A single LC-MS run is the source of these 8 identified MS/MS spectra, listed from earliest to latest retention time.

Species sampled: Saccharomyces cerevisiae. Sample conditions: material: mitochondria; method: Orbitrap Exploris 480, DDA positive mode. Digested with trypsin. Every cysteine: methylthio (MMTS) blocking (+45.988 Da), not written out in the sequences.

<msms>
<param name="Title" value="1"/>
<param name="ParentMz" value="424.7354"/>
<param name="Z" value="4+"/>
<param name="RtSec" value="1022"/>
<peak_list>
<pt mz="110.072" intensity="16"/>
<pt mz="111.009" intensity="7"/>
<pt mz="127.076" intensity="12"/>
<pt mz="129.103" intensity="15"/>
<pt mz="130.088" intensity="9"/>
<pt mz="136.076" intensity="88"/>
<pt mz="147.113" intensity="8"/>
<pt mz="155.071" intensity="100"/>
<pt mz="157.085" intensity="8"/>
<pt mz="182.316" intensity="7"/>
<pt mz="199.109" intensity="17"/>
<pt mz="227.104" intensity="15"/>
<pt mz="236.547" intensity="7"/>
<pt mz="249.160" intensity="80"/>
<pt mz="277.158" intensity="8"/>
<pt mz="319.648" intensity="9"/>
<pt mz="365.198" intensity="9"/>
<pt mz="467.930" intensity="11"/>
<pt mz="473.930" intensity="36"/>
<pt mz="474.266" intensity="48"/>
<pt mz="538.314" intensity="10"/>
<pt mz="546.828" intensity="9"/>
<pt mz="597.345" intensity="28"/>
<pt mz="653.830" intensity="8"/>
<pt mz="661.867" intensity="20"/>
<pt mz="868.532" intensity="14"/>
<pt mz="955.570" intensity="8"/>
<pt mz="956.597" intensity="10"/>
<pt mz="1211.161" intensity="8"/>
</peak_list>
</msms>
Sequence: YIPETHSNLQRPIK (99%)
Peak assignments: 136.08: imm. Y, 249.16: a2, 474.27: y12+++ isotope, 473.93: y12+++, 597.35: y10++, 661.87: y11++, 199.11: internal PE-CO, 110.07: imm. H, 129.10: y1-H2O, 227.10: internal PE, 868.53: y7, 538.31: y9-NH3++, 546.83: y9++, 130.09: y1-NH3, 147.11: y1, 955.57: y8, 277.16: b2

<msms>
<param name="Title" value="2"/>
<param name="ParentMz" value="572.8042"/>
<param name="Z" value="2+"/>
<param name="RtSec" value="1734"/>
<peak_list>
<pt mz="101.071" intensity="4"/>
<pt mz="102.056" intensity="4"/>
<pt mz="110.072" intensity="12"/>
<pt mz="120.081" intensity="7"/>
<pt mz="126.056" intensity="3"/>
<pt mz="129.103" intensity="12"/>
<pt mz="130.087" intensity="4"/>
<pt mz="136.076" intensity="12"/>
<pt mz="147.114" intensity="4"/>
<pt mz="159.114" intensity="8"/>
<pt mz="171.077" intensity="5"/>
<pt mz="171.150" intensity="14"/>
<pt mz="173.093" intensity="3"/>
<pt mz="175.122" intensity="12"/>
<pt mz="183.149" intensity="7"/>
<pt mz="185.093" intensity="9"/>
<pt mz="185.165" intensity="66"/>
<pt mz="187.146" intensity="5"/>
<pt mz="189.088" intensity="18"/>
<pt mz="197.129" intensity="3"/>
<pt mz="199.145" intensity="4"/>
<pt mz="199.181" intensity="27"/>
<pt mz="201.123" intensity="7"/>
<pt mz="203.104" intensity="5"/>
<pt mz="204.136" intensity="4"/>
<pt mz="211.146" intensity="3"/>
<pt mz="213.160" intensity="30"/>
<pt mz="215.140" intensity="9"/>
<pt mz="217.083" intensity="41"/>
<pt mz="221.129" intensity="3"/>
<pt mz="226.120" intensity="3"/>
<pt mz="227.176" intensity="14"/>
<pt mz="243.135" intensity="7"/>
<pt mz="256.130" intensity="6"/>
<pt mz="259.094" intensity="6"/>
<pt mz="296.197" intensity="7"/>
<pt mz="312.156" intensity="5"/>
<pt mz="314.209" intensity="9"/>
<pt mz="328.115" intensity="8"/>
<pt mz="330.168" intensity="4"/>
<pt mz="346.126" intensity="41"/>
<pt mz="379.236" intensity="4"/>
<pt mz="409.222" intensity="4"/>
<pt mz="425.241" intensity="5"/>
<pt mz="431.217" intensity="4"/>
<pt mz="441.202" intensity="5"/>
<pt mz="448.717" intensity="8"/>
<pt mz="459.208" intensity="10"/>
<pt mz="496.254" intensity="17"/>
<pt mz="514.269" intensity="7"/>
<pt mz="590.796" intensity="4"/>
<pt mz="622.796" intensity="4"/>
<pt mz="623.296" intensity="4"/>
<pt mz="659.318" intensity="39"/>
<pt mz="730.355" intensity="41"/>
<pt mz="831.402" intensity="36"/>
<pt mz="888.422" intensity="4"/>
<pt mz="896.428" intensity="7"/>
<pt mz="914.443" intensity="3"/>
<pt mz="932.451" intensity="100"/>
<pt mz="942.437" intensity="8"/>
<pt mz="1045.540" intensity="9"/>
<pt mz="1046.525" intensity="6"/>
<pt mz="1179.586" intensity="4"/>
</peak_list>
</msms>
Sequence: VLTTAYSAYR (99%)
Peak assignments: 932.45: y8, 185.17: a2, 730.36: y6, 659.32: y5, 831.40: y7, 213.16: b2, 496.25: y4, 136.08: imm. Y, 175.12: y1, 215.14: internal LT, 314.21: b3, 185.09: internal TT-H2O, 1045.54: y9, 514.27: y9-H2O++, 296.20: b3-H2O, 187.15: internal LT-CO, 203.10: internal TT, 409.22: y3, 173.09: internal TA, 197.13: internal LT-H2O, 914.44: y8-H2O

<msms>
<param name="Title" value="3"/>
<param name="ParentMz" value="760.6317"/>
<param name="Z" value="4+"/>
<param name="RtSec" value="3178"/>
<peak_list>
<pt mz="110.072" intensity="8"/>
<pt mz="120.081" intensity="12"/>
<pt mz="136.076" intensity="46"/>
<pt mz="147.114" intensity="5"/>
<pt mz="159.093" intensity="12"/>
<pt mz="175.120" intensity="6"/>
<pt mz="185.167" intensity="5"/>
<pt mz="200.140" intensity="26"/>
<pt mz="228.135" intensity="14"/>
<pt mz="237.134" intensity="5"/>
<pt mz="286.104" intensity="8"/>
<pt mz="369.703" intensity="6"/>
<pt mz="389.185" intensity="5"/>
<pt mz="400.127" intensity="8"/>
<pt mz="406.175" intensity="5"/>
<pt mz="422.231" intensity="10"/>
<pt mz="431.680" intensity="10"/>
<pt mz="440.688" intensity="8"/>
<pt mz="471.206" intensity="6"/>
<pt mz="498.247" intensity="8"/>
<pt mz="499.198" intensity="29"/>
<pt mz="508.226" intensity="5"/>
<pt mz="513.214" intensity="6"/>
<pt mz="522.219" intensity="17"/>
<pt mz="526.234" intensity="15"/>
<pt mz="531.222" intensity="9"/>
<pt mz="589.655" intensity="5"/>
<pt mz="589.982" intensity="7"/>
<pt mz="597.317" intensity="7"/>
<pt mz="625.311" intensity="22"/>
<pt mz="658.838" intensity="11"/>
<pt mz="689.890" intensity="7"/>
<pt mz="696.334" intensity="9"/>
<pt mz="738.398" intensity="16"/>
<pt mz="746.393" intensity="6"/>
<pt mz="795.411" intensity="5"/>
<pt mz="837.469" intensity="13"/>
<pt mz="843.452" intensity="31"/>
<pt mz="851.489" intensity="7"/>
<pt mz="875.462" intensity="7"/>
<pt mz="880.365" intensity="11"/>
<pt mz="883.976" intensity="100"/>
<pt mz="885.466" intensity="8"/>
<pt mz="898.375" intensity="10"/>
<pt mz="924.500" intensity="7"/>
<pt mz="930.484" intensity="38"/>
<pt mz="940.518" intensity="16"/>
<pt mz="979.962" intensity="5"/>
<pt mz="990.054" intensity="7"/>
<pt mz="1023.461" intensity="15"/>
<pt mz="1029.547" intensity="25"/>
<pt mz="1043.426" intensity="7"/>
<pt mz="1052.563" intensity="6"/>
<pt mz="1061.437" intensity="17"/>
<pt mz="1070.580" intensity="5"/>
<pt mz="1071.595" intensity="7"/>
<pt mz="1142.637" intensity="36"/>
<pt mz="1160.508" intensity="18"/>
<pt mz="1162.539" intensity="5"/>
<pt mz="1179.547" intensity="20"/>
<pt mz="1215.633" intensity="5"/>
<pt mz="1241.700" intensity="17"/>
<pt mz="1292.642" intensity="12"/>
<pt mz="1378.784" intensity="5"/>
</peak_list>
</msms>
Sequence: DM[Oxidation]HVPNTSYVIPAGYHVLVSPGYTHLR (98%)
Peak assignments: 883.98: y16++, 136.08: imm. Y, 930.48: y8, 1142.64: y10, 843.45: y7, 499.20: b4, 1029.55: y9, 625.31: internal PAGYHV, 1160.51: b10, 1061.44: b9, 1241.70: y11, 522.22: b9-H2O++, 940.52: y17++, 880.37: b8-H2O, 422.23: y7++, 898.38: b8, 531.22: b9++, 110.07: imm. H, 440.69: b8-H2O++, 400.13: b3, 990.05: y18++, 1043.43: b9-H2O, 1071.60: y19++, 875.46: y16-NH3++, 689.89: y12++, 471.21: a4, 746.39: y6, 175.12: y1, 406.18: b7++, 589.66: y16+++, 1378.78: y12, 389.19: internal PAGY, 237.13: internal HV

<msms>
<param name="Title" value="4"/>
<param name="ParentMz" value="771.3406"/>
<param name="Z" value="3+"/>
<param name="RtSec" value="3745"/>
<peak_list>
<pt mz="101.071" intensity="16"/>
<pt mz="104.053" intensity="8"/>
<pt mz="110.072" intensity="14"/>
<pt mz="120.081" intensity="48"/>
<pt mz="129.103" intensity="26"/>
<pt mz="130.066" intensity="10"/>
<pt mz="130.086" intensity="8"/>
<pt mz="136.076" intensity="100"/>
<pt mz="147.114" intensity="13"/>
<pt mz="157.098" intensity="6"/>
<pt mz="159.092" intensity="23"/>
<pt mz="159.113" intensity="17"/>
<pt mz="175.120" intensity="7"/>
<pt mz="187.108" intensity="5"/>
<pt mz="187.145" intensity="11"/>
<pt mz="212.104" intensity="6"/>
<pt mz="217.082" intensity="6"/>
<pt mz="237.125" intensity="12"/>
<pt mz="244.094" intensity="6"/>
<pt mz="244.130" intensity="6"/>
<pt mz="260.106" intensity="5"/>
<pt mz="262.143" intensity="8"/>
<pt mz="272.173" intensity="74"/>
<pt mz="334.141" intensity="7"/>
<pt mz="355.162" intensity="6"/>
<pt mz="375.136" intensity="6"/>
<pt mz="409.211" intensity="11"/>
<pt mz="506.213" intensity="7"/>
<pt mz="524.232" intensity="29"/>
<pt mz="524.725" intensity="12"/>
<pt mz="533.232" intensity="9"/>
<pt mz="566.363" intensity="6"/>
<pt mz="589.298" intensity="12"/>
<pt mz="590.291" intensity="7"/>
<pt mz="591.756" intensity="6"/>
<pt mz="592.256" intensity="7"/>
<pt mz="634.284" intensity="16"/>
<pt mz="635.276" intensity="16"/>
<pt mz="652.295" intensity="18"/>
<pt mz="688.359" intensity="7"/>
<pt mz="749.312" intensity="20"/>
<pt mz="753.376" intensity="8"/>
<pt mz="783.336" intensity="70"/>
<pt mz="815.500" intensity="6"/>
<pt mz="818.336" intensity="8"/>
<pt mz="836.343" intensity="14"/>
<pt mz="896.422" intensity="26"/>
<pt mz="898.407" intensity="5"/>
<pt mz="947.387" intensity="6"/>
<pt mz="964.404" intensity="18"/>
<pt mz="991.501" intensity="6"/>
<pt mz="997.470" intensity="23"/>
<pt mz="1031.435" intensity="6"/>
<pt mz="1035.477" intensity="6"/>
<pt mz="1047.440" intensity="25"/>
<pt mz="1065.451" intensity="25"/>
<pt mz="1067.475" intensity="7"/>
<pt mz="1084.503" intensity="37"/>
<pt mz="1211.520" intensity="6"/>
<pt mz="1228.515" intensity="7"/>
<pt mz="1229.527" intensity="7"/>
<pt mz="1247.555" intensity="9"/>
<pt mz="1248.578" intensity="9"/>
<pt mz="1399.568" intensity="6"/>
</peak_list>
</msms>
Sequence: KDDFQDSQTYSTIMQDFDK (99%)
Peak assignments: 136.08: imm. Y, 783.34: y6, 120.08: imm. F, 1084.50: y9, 524.23: y4, 129.10: y1-H2O, 896.42: y7, 1047.44: b9-H2O, 1065.45: b9, 997.47: y8, 749.31: b6, 652.30: y5, 964.40: b8, 634.28: b5, 635.28: y5-NH3, 101.07: imm. Q, 836.34: b7, 147.11: y1, 409.21: y3, 533.23: b9++, 1247.56: y10, 104.05: imm. M, 130.09: y1-NH3, 262.14: y2, 818.34: b7-H2O, 1067.48: y9-NH3, 1229.53: b10 isotope, 1228.52: b10, 244.09: internal QD, 375.14: internal MQD, 1399.57: b12-NH3, 947.39: b8-NH3, 244.13: b2, 260.11: internal MQ

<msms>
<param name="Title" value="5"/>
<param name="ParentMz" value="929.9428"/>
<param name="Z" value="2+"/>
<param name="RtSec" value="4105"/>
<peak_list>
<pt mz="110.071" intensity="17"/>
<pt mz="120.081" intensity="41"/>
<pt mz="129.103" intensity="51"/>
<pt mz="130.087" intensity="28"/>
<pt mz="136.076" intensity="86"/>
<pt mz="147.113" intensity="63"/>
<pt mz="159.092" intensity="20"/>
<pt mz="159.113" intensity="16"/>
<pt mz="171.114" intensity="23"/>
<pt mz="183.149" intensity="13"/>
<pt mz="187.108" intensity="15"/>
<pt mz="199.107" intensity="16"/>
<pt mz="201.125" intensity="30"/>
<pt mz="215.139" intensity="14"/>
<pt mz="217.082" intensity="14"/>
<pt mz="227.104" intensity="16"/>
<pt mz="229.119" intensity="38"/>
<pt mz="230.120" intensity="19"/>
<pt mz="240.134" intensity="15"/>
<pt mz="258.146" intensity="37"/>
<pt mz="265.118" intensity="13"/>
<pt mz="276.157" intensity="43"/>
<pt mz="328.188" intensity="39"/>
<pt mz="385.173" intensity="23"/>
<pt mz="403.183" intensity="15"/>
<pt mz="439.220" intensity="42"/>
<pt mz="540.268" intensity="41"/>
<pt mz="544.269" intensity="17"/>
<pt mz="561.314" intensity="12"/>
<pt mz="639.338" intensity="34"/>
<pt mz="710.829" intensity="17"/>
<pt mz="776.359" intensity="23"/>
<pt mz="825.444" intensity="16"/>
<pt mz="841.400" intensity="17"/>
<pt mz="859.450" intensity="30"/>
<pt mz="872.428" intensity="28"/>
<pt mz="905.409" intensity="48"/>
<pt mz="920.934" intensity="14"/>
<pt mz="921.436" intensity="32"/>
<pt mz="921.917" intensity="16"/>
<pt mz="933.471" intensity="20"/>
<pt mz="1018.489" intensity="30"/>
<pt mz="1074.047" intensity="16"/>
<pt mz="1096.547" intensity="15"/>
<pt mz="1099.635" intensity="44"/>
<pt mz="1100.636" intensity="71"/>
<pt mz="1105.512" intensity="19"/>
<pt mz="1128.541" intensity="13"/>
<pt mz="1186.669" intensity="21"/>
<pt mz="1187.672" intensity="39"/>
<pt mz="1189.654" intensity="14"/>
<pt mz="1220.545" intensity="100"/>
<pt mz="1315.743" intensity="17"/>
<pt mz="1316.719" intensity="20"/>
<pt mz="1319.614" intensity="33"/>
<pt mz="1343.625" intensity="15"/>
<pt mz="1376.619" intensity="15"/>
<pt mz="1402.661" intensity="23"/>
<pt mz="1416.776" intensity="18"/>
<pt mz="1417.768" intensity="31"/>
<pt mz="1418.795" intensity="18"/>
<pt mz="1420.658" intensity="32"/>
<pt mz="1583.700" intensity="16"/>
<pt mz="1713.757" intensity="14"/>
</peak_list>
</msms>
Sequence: DRDFLEEISDVTYEK (99%)
Peak assignments: 1220.55: b10, 136.08: imm. Y, 147.11: y1, 129.10: y1-H2O, 905.41: b7, 276.16: y2, 439.22: y3, 540.27: y4, 120.08: imm. F, 258.15: y2-H2O, 639.34: y5, 1319.61: b11, 1420.66: b12, 921.44: p-NH3++, 201.13: internal IS, 1018.49: b8, 130.09: y1-NH3, 872.43: y14++, 1402.66: b12-H2O, 776.36: b6, 1105.51: b9, 841.40: y7, 710.83: b12++, 403.18: internal SDVT, 920.93: p-H2O++, 265.12: internal TY

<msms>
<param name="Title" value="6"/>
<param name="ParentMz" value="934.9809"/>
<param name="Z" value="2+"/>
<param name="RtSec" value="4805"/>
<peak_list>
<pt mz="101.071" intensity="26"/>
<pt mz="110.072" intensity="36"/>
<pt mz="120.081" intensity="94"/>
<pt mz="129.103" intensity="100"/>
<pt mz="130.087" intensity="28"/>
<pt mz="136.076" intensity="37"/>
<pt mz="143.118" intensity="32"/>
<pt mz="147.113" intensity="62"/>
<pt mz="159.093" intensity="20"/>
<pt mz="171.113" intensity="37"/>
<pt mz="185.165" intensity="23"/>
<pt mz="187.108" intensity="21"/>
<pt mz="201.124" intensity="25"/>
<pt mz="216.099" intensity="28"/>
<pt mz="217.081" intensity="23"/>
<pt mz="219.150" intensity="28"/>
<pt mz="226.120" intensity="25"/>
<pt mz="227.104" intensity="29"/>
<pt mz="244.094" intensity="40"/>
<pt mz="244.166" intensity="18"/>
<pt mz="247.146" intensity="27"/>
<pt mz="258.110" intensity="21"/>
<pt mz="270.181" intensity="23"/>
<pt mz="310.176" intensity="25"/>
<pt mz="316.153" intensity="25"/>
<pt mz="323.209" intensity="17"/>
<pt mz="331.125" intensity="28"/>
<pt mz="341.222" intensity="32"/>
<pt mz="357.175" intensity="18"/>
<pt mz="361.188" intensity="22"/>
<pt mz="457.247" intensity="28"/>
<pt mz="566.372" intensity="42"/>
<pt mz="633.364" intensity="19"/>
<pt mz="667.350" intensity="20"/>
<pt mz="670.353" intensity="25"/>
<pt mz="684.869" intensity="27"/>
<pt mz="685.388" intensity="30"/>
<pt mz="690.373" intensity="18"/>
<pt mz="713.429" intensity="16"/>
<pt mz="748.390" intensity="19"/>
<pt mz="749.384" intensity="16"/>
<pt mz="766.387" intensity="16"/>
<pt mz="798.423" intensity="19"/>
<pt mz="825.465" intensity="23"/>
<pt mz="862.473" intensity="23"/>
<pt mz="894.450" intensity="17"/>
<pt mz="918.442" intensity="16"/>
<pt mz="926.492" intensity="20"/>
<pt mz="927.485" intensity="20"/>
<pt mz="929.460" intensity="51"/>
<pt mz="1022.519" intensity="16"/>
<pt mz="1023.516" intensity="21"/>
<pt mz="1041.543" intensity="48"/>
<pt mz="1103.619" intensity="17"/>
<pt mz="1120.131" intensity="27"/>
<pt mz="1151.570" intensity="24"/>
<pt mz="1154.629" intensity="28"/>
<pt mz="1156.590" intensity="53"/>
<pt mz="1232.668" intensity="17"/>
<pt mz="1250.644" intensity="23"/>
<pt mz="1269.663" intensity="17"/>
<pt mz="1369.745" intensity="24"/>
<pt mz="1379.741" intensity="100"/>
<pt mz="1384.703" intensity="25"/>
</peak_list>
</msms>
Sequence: GLVSQDINIMQNVFYK (99%)
Peak assignments: 129.10: y1-H2O, 120.08: imm. F, 147.11: y1, 1156.59: y9, 929.46: y7, 171.11: b2, 136.08: imm. Y, 341.22: internal INI, 143.12: a2, 130.09: y1-NH3, 457.25: y3, 331.13: internal SQD, 101.07: imm. Q, 670.35: y5, 1384.70: y11, 310.18: y2, 270.18: b3, 361.19: internal NVF, 798.42: y6, 1269.66: y10

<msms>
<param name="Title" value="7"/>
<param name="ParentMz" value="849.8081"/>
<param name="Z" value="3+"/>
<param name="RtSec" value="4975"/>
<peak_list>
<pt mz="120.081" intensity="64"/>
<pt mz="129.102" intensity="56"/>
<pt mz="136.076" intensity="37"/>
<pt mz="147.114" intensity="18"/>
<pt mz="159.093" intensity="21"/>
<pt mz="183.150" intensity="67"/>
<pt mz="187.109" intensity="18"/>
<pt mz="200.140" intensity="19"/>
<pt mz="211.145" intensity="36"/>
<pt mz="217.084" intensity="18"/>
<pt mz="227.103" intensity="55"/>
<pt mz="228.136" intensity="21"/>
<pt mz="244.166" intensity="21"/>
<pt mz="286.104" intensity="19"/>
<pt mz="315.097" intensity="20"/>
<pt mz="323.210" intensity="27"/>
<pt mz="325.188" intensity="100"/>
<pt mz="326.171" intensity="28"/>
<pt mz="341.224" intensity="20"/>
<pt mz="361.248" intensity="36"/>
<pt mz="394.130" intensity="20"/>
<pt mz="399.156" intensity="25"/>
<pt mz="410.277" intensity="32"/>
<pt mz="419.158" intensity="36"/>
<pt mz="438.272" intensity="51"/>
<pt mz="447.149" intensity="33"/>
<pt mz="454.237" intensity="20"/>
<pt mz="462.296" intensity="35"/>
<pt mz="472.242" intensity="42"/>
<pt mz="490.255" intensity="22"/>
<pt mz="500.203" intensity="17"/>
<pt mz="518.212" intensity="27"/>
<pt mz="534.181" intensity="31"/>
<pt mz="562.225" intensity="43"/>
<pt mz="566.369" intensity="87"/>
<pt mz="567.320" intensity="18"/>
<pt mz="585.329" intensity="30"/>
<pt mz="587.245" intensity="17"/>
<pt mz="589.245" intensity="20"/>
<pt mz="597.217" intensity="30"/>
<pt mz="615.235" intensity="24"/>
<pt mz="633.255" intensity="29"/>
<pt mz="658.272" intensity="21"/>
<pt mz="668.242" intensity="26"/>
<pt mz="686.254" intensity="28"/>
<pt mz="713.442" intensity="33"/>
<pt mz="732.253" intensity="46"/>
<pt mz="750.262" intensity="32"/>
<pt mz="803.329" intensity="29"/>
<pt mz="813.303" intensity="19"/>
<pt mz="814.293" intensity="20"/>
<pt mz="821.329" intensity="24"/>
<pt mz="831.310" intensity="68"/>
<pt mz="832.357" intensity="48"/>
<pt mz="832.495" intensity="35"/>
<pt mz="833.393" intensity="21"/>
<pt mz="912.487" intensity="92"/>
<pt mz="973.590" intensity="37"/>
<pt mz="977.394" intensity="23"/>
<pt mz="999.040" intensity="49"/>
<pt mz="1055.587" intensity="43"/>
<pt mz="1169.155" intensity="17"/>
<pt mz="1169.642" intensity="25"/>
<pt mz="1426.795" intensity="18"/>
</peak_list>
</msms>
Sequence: PLNIIGTALLDGTDKIPYYQTIK (90%)
Peak assignments: 325.19: b3, 912.49: y7, 183.15: a2, 129.10: y1-H2O, 438.27: b4, 999.04: y18++, 1055.59: y19++, 136.08: imm. Y, 211.15: b2, 361.25: y3, 410.28: a4, 147.11: y1, 1169.16: y21++

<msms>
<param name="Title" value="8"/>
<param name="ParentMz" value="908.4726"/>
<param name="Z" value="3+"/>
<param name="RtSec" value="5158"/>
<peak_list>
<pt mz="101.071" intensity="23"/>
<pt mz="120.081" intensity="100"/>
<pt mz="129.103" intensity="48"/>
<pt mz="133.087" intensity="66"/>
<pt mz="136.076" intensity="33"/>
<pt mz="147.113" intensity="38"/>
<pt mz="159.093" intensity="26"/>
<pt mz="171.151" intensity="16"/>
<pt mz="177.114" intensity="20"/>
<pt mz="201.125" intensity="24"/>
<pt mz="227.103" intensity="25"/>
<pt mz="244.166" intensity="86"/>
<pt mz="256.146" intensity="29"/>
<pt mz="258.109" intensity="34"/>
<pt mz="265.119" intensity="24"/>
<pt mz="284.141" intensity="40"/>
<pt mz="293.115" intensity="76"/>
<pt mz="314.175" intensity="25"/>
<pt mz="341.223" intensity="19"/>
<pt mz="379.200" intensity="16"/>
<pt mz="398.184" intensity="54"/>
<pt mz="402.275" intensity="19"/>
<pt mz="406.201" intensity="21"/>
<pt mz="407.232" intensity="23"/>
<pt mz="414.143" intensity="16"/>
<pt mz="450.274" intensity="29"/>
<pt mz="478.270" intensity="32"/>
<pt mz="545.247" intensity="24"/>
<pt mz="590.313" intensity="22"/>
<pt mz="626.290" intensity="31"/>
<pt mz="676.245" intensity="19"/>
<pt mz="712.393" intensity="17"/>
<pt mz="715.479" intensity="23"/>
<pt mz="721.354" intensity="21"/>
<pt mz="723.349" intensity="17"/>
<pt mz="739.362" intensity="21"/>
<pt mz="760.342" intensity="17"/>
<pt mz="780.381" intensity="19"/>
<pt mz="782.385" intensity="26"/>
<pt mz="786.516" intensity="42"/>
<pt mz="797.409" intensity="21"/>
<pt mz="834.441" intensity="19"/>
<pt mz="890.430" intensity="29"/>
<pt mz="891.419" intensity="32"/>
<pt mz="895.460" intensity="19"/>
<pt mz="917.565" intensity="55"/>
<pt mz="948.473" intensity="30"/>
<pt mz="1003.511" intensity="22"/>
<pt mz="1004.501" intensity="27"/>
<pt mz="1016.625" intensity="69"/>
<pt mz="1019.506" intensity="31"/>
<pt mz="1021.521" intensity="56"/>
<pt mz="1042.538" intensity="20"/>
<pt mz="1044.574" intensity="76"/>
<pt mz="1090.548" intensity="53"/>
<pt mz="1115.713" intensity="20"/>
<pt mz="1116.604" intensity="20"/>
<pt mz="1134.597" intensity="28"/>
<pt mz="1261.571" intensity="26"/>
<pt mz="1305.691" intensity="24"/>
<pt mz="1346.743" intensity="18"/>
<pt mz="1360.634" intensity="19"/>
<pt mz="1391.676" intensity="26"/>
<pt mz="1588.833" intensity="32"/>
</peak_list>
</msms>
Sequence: YELPSFNDDIQGTGAVVMASLIAALK (90%)
Peak assignments: 120.08: imm. F, 293.12: b2, 1016.63: y10, 917.57: y9, 129.10: y1-H2O, 786.52: y8, 147.11: y1, 136.08: imm. Y, 450.27: y9-H2O++, 265.12: a2, 715.48: y7, 101.07: imm. Q, 406.20: b3, 402.28: y4